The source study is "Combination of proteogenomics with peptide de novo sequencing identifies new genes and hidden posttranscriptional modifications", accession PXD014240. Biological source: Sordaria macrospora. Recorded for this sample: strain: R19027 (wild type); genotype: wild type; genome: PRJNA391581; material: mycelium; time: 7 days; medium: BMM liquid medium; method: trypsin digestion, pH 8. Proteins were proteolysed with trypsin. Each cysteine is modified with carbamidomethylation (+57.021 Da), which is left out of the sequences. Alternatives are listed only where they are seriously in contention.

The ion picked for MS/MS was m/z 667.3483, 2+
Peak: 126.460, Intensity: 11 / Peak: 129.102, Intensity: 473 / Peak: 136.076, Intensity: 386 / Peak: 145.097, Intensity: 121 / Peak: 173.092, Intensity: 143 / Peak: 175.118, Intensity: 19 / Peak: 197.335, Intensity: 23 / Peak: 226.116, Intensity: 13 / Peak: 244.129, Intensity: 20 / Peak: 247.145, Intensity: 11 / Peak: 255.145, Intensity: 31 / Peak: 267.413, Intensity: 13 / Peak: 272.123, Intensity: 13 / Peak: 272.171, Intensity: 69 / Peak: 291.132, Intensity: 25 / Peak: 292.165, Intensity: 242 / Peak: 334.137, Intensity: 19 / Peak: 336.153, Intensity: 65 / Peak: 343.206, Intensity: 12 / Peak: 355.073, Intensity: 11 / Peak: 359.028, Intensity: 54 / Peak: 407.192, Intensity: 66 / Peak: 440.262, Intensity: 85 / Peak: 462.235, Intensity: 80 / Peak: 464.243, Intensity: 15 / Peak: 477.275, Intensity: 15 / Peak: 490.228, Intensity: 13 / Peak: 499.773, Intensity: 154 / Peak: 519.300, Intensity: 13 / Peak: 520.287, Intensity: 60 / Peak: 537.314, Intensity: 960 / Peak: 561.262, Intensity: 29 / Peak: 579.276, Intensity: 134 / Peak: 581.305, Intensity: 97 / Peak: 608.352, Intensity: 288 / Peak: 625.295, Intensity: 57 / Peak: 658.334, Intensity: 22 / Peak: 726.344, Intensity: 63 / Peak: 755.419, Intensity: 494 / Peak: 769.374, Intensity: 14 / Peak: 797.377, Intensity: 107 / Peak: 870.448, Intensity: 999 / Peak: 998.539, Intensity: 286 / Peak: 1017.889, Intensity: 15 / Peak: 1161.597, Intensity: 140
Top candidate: TAYKDFAPPAPR - 99%
Calculated mass: 1332.6826 Da
Precursor error: -0.4 ppm
Intensity explained: 87%
Bond coverage: 10 of 11
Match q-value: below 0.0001
What each peak is:
136.08 → Imm-Y
145.10 → a2
173.09 → b2
175.12 → y1
244.13 → int. KD
255.15 → y2-NH3
272.17 → y2
292.17 → int. YK
334.14 → int. DFA
336.15 → b3
343.21 → y3
407.19 → int. YKD
440.26 → y4
462.24 → int. KDFA
464.24 → b4
499.77 → y9^2+
520.29 → y5-NH3
537.31 → y5
561.26 → b5-H2O
579.28 → b5
581.31 → y10^2+
608.35 → y6
658.33 → prec-H2O^2+
726.34 → b6
755.42 → y7
797.38 → b7
870.45 → y8
998.54 → y9
1161.60 → y10